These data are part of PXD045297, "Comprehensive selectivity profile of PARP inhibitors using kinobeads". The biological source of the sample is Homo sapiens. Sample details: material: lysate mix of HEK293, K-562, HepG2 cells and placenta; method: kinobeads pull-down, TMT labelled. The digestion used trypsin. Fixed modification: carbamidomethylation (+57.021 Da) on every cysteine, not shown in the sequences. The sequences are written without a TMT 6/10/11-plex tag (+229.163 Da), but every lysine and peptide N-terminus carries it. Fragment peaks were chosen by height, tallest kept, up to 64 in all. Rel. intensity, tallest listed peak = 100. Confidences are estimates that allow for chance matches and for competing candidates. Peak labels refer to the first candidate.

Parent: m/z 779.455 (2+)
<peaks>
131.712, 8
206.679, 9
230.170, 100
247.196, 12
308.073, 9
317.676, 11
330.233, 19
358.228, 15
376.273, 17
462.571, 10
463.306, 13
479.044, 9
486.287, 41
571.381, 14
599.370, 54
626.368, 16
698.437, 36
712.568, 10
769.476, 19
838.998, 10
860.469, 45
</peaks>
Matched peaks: 230.170 is tag ion, 599.370 is b3, 860.469 is y5, 486.287 is b2, 698.437 is b4, 330.233 is a1, 769.476 is b5, 376.273 is y1, 626.368 is y3, 358.228 is b1, 463.306 is y2
Leading candidate: QQLVAYYSK
ID confidence: 99%
Modifications: only the fixed ones
Matched intensity: 79%
Backbone bonds with an ion: 8 of 8
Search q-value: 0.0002
Source protein: Proto-oncogene tyrosine-protein kinase Src (SRC, P12931)
Location: 227-235
Measured neutral mass: 1556.895 Da